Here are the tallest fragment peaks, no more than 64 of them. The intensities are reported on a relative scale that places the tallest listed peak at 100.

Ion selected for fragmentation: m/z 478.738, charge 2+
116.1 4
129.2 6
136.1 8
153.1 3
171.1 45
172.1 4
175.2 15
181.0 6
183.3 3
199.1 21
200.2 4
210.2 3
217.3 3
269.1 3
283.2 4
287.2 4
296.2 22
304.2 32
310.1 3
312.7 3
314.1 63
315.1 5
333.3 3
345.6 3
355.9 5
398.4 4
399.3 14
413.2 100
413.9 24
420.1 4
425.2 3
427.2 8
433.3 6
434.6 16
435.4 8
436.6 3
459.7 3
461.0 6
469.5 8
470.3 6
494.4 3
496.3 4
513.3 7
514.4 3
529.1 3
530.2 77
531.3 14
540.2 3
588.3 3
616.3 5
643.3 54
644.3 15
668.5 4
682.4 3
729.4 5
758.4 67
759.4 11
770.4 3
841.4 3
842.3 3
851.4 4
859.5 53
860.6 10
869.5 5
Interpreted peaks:
* 171.1 = a2
* 175.2 = y1
* 181.0 = b2-H2O
* 199.1 = b2
* 287.2 = y2-NH3
* 296.2 = b3-H2O
* 304.2 = y2
* 314.1 = b3
* 399.3 = a4
* 427.2 = b4
* 433.3 = y3
* 496.3 = a5
* 513.3 = y4-NH3
* 514.4 = y4-NH3+i
* 530.2 = y4
* 531.3 = y4+i
* 643.3 = y5
* 644.3 = y5+i
* 758.4 = y6
* 759.4 = y6+i
* 841.4 = y7-H2O
* 859.5 = y7
* 860.6 = y7+i
Candidates:
1. PTDLPEER | 99%
Modified residues: none
Calculated monoisotopic mass: 955.4611 Da
Share of listed intensity explained: 65%
Cleavages seen: 7 of 7
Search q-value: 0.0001
Observed mass: 955.461 Da

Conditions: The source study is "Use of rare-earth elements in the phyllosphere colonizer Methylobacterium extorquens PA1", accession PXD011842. Species sampled: Methylorubrum extorquens PA1. Experimental condition: strain: PA1; material: bacterial cells; setting: in planta (Arabidopsis thaliana phyllosphere). Cleavage enzyme: trypsin. The measurements used Orbitrap Fusion as the mass spectrometer and HCD for fragmentation. Fragment tolerance: 0.5 m/z.